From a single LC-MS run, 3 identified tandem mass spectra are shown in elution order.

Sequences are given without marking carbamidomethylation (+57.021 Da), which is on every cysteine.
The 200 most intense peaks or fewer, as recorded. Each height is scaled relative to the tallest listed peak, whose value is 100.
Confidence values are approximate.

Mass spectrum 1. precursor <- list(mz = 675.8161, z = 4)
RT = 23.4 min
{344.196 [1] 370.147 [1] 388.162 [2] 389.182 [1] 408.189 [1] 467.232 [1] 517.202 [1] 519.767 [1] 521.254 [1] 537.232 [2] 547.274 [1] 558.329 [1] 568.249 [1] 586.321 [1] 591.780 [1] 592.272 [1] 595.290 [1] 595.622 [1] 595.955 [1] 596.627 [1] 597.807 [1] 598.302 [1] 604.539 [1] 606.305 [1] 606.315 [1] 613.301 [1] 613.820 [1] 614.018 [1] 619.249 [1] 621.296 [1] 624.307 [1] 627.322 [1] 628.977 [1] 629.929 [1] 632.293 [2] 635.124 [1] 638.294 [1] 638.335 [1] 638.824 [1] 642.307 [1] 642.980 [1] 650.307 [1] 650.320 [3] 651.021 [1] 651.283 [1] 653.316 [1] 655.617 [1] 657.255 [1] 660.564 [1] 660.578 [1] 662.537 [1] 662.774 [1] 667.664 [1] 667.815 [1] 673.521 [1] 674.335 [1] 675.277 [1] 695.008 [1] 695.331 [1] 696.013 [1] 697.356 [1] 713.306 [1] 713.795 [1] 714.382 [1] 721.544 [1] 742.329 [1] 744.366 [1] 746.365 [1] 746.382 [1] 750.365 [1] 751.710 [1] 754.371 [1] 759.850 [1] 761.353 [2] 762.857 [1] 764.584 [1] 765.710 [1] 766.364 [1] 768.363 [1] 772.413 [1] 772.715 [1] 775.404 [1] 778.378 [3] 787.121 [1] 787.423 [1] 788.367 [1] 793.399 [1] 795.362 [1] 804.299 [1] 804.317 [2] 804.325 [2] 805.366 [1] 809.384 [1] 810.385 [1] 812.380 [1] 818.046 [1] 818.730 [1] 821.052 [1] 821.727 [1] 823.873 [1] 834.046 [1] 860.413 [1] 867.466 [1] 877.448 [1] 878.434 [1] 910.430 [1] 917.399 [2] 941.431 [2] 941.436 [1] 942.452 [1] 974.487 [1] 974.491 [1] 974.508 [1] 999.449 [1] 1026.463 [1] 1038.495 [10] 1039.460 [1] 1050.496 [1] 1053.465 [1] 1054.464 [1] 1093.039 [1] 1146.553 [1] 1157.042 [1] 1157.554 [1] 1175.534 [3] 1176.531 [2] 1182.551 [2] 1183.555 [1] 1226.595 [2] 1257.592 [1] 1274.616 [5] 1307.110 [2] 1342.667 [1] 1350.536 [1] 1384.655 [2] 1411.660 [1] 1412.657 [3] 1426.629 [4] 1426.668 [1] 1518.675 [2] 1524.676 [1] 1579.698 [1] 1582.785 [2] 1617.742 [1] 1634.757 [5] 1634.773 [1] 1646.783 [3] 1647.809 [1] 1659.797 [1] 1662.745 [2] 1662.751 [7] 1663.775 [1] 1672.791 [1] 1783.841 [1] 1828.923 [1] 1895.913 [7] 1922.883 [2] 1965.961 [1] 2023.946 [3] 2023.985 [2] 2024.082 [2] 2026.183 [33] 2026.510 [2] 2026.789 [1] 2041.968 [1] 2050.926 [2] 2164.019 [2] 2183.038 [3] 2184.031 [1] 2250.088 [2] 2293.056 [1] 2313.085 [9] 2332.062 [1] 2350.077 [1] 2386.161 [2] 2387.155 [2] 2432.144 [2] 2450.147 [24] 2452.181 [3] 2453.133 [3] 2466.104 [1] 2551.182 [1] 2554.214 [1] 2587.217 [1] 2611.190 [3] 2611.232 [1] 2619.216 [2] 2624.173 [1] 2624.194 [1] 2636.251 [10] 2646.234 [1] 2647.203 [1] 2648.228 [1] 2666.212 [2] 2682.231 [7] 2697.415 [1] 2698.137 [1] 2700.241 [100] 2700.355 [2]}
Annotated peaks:
370.147 b3-H2O
388.162 b3
389.182 int(PYQ)
408.189 y4
517.202 b4
537.232 y5
586.321 y6-CH4SO
591.780 b10^2+
595.290 y15^3+
595.622 y15^3+ 13C
650.320 y6
657.255 b6-H2O
695.008 y18^3+
695.331 y12^2+
714.382 y7-CH4SO
759.850 y13^2+
761.353 y7-NH3
778.378 y7
804.317 b7
877.448 y8-CH4SO
917.399 b8
941.431 y8
974.491 y9-CH4SO
1026.463 a9
1038.495 y9
1054.464 b9
1157.042 y20^2+
1157.554 y10-H2O
1182.551 b10
1183.555 b10 13C
1257.592 y11-NH3
1274.616 y11
1307.110 y22^2+
1426.629 b12
1518.675 y13
1582.785 y14-CH4SO
1634.757 a14
1646.783 y14
1662.751 b14
1783.841 y15
1922.883 b16
2050.926 b17
2164.019 b18
2293.056 b19
2313.085 y20
2332.062 b20-H2O
2350.077 b20
2432.144 y21-H2O
2450.147 y21
2700.241 parent
Call: SYHETGEIHKEDVHPYQIEGM(+15.99)GK - firm

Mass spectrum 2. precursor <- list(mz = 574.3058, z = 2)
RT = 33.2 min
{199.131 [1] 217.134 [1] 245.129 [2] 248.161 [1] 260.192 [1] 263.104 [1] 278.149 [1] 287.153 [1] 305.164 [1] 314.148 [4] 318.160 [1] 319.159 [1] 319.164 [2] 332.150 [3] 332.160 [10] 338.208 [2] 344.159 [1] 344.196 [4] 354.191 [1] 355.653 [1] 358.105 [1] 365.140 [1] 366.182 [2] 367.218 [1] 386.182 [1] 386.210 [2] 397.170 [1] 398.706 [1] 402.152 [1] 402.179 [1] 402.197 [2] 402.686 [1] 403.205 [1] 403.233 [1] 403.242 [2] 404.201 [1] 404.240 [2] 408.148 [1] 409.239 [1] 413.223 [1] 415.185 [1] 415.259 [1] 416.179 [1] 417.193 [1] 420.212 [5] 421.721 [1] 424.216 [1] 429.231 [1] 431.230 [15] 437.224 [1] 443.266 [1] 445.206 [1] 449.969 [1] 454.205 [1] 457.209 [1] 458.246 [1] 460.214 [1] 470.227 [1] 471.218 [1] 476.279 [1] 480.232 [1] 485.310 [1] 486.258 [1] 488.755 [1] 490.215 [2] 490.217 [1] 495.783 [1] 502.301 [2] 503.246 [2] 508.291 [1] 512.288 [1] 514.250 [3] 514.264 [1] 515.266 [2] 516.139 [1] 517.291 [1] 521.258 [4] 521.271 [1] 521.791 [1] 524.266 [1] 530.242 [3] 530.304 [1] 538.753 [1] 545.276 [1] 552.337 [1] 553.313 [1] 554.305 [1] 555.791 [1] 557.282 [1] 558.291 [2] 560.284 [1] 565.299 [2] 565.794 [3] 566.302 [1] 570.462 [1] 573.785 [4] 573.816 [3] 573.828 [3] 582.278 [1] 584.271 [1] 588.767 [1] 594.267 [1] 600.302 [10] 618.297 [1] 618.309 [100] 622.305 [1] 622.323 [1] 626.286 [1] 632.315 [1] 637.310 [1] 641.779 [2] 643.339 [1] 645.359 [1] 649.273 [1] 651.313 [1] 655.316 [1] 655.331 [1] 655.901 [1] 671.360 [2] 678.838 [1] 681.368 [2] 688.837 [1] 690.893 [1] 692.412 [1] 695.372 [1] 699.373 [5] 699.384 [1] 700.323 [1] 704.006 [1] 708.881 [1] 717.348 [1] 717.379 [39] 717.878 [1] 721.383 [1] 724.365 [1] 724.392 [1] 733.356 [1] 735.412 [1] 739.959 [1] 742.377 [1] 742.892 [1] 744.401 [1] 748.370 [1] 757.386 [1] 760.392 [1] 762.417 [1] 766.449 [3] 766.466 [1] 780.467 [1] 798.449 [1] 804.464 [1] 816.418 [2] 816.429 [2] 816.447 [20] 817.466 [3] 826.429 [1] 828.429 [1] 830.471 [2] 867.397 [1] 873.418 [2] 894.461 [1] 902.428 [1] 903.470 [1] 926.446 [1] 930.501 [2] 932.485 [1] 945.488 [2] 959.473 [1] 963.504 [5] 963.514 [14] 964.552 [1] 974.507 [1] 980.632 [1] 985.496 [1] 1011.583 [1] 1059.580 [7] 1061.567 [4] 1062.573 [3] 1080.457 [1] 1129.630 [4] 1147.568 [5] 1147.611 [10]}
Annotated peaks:
217.134 int(PF-CO)
245.129 int(PF)
314.148 b3-H2O
319.164 y3
332.160 b3
344.196 int(PFV)
402.197 y4-H2O
403.233 a4
413.223 b4-H2O
415.185 int(PTTD)
420.212 y4
431.230 b4
443.266 int(PFVV)
502.301 a5
503.246 y5-H2O
512.288 b5-H2O
521.258 y5
530.304 b5
565.299 parent-H2O^2+
565.794 parent-NH3^2+
600.302 y6-H2O
618.309 y6
699.373 y7-H2O
717.379 y7
816.447 y8
963.514 y9
Call: SPFVVPTTDGK - firm

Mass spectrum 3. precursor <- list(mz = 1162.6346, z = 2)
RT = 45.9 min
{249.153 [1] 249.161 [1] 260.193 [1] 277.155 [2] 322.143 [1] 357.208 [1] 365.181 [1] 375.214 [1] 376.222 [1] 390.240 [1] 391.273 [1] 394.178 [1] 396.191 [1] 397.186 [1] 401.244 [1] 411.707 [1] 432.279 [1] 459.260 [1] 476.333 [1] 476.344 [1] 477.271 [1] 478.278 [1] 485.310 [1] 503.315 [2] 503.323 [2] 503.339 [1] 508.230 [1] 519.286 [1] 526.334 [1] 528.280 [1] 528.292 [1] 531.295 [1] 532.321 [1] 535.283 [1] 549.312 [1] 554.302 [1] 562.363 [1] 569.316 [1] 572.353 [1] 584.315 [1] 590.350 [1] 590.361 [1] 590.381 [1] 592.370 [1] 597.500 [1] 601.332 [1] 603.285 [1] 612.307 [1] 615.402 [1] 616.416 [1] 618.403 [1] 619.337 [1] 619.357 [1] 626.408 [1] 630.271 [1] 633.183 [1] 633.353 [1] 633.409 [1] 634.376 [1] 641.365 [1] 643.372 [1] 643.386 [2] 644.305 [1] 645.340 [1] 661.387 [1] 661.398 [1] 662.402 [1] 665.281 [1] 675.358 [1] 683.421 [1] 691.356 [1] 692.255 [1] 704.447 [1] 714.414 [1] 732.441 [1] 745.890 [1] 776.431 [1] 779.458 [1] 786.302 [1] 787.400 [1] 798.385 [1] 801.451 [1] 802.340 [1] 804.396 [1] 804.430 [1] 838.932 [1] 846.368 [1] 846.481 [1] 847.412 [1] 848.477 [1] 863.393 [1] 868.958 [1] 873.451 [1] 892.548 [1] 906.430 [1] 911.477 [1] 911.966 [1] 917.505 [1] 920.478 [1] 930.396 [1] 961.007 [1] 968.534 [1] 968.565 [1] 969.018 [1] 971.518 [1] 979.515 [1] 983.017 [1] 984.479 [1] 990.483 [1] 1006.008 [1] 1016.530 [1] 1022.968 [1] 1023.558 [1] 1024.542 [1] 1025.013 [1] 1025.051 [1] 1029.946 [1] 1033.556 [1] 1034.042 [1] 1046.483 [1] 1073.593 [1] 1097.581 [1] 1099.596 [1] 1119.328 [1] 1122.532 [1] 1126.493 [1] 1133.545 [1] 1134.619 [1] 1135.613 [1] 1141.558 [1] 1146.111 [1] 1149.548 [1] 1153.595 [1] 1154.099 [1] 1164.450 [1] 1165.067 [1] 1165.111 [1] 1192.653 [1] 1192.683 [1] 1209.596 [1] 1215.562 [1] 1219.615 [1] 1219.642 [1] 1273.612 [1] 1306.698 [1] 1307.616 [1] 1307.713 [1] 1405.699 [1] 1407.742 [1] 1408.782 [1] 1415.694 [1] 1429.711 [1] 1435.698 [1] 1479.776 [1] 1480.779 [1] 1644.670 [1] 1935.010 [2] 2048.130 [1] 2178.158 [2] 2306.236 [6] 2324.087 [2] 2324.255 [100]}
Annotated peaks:
249.161 a2
260.193 y2
277.155 b2
357.208 y3-H2O
390.240 b3
485.310 b4-H2O
503.315 y4
503.323 b4
562.363 a5
572.353 b5-H2O
590.350 b5
643.386 b6-H2O
645.340 y11-NH3^2+
661.387 b6
714.414 b7-H2O
732.441 b7
779.458 y6
846.481 b8
892.548 y7
911.477 y17^2+
917.505 b9
1024.542 y19^2+
1135.613 y9
1154.099 parent-NH3^2+
1192.653 y10
1306.698 y11
1407.742 y12
1415.694 b14-NH3
1935.010 y18
2048.130 y19
2178.158 b20
2324.255 parent
Call: YLIISAANATNGNELYIKDLK - good

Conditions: Sampled organism(s): Chryseobacterium nematophagum. The peptides come from proteins digested with trypsin. Run on timsTOF HT.